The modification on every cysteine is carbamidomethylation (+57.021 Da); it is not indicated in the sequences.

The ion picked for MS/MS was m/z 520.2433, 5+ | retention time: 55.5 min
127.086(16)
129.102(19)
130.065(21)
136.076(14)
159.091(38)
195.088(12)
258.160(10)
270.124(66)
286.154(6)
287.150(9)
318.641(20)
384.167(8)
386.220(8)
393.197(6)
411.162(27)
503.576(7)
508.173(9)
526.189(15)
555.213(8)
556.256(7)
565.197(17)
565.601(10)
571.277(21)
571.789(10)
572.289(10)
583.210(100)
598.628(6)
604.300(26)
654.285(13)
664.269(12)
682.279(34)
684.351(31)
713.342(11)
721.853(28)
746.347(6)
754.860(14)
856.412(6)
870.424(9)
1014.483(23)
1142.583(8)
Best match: no reliable match

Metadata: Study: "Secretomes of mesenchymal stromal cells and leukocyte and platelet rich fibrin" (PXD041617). Source organism: Homo sapiens. Recorded for this sample: material: L-PRF conditioned medium; extract: conditioned medium, 3 kDa ultrafiltration. The proteins were cleaved with trypsin. Instrument = LTQ Orbitrap Elite; fragmentation = HCD.